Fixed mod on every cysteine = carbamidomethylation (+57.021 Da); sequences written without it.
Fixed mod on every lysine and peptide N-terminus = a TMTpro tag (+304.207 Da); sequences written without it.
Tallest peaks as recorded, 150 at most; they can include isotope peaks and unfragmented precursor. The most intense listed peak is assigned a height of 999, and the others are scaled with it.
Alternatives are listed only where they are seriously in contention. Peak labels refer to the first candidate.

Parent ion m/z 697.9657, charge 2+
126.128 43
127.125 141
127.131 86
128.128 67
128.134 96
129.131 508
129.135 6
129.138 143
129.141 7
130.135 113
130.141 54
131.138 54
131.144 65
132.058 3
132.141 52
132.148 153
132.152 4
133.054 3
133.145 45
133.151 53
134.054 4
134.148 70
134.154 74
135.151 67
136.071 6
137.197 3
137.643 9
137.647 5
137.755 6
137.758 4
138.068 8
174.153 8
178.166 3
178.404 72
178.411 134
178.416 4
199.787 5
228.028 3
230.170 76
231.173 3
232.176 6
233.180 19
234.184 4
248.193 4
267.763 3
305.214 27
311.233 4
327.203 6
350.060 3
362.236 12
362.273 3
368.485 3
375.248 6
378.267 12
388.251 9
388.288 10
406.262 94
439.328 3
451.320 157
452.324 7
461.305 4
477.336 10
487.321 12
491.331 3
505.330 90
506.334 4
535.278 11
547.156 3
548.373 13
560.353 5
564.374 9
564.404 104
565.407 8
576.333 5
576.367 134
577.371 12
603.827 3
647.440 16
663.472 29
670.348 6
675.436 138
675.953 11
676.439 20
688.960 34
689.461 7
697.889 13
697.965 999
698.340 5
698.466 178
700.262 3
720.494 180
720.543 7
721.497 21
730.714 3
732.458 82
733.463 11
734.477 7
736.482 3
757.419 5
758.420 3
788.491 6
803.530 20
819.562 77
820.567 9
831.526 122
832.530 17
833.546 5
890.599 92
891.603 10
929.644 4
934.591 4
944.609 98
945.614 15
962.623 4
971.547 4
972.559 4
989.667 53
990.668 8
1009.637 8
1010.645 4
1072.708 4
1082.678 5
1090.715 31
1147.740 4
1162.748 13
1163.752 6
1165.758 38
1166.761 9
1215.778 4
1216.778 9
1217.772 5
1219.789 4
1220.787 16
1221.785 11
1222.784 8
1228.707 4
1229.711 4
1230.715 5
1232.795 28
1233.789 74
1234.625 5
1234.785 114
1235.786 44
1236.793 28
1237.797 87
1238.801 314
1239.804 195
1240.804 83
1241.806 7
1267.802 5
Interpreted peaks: 451.32 y_1; 564.40 y_2; 663.47 y_3; 720.49 y_4; 819.56 y_5; 890.60 y_6; 989.67 y_7; 406.26 b_1; 505.33 b_2; 576.37 b_3; 675.44 b_4; 732.46 b_5; 831.53 b_6; 944.61 b_7; 487.32 b_2-H2O; 378.27 a_1; 477.34 a_2; 548.37 a_3; 647.44 a_4; 803.53 a_6; 688.96 p-H2O++; 697.97 p++; 327.20 VAVG internal; 305.21 whole tag; 126.13 reporter; 127.13 reporter; 127.13 reporter; 128.13 reporter; 128.13 reporter; 129.13 reporter; 129.14 reporter; 129.14 reporter; 129.14 reporter; 130.14 reporter; 130.14 reporter; 131.14 reporter; 131.14 reporter; 132.14 reporter; 132.15 reporter; 132.15 reporter; 133.15 reporter; 133.15 reporter; 134.15 reporter; 134.15 reporter; 135.15 reporter; 452.32 y_1 isotope; 506.33 b_2 isotope; 565.41 y_2 isotope; 577.37 b_3 isotope; 676.44 b_4 isotope; 689.46 p-H2O++ isotope; 698.47 p++ isotope; 721.50 y_4 isotope; 733.46 b_5 isotope; 820.57 y_5 isotope; 832.53 b_6 isotope; 891.60 y_6 isotope; 945.61 b_7 isotope; 990.67 y_7 isotope
Rank 1: TVAVGVIK (prob. 99%)
Chemical formula: C52[13C]14H117N11[15N]4O16 | Calculated monoisotopic mass: 1393.9154 Da | Error: +1.0 ppm | Share of listed intensity explained: 73% | Cleavages seen: 7 of 7 | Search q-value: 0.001 | Peptide ends: one end was not made by the enzyme

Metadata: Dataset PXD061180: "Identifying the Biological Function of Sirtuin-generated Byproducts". Sample organism: Homo sapiens. Recorded for this sample: strain: HCT116; material: cell lysate; extract: soluble fraction after 48-58 °C heat gradient; multiplexed treatments: water control, O-acetyl-ADP-ribose, ADP-ribose, nicotinamide, NAD, AMP (1 mM each). Enzymatic digestion was performed using trypsin. Instrument and fragmentation method: Orbitrap Fusion Lumos, HCD.